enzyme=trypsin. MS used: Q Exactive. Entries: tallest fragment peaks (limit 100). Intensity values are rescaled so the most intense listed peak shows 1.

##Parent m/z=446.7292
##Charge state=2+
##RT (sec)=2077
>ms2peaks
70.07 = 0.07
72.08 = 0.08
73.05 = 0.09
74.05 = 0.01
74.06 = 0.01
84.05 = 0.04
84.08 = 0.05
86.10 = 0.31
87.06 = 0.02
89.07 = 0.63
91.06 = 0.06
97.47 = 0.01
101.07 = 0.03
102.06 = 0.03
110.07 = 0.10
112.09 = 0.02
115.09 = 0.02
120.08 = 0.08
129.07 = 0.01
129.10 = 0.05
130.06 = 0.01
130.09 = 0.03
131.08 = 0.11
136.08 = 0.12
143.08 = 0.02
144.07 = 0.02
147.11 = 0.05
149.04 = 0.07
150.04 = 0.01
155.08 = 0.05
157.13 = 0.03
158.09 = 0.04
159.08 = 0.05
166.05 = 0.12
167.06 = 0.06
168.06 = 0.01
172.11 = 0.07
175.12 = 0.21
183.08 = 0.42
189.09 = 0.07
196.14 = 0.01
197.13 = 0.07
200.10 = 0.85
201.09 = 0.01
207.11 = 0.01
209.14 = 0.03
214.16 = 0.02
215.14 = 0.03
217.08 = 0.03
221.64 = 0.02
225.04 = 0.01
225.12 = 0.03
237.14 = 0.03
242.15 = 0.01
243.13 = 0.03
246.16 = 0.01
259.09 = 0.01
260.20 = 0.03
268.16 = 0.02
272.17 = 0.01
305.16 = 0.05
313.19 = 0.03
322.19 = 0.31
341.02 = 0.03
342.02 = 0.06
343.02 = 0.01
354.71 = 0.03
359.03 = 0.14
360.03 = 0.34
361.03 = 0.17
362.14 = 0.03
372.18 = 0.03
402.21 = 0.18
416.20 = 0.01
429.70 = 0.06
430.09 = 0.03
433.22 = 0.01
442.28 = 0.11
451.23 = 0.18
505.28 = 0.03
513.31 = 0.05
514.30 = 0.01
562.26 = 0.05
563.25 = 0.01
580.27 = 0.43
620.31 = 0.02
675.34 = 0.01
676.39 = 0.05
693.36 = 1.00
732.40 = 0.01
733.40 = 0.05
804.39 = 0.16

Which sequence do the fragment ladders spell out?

For the precursor at m/z 446.7292 in charge state 2+, the neutral mass is 891.444 Da.

y series, C-terminal residue first, counted from water plus a proton (19.018):
y1 175.12: +156.10 = R
y2 322.19: +147.07 = F
y3 451.23: +129.04 = E
y4 580.27: +129.04 = E
y5 693.36: +113.09 = L/I
Between the last y ion and the whole peptide (MH+): 199.09 = a gap, perhaps A + Q

b series, N-terminal residue first, counted from a proton (1.007):
b2 200.10: +199.09 = a gap, perhaps A + Q
b3 313.19: +113.09 = L/I

Result: [gap 199.09]LEEFR, incomplete where a mass is shown. I and L are not distinguished.

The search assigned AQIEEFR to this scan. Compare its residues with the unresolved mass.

AQ weighs 199.096, for the gap of 199.09.
Peptide mass: 891.445 Da (calculated).

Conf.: 99%
Marked peaks: 84.05 = immonium E-H2O; 86.10 = immonium L/I; 101.07 = immonium Q; 102.06 = immonium E; 112.09 = immonium R-NH3; 120.08 = immonium F; 158.09 = y1-NH3; 172.11 = a2; 175.12 = y1; 183.08 = b2-NH3; 200.10 = b2; 214.16 = int QI-CO; 215.14 = int IE-CO; 225.12 = int IE-H2O; 242.15 = int QI; 243.13 = int IE; 259.09 = int EE; 305.16 = y2-NH3; 313.19 = b3; 322.19 = y2; 372.18 = int IEE; 402.21 = y6-H2O++; 433.22 = y3-H2O; 451.23 = y3; 562.26 = y4-H2O; 563.25 = y4-NH3; 580.27 = y4; 675.34 = y5-H2O; 693.36 = y5; 804.39 = y6-NH3